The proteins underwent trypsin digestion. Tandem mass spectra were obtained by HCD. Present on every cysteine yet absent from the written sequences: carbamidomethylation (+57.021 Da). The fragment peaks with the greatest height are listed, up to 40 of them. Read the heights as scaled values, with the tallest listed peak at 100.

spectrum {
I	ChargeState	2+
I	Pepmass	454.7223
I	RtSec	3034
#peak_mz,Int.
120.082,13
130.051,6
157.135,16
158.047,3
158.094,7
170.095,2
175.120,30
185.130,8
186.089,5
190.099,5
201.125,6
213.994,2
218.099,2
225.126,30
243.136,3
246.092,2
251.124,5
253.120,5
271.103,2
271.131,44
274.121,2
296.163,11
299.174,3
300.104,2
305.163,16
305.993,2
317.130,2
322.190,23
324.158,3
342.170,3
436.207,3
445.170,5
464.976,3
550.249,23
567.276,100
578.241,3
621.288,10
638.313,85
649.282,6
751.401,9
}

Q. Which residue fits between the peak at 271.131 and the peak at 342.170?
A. The gap is 71.039, which matches alanine (A), residue mass 71.037.

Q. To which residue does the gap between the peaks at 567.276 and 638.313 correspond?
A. The difference is 71.037, which corresponds to alanine (A), residue mass 71.037.

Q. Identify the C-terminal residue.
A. R, that is, arginine.

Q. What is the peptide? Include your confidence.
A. [+42.0106]-DLANMFR
Assignment confidence: 0.99

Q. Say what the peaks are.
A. 175.12 = y1, 322.19 = y2, 567.28 = y4, 638.31 = y5, 751.40 = y6, 158.05 = b1, 271.13 = b2, 342.17 = b3, 158.09 = y1-17, 305.16 = y2-17, 436.21 = y3-17, 550.25 = y4-17, 621.29 = y5-17, 253.12 = b2-18, 324.16 = b3-18, 130.05 = a1, 243.14 = a2, 157.14 = internal LA-28, 185.13 = internal LA, 186.09 = internal AN, 218.10 = internal NM-28, 246.09 = internal NM, 299.17 = internal LAN, 317.13 = internal ANM, 120.08 = imm. F

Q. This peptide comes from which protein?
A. NmrA-like family domain-containing protein 1 (NMRAL1, Q9HBL8), residues 256 to 262.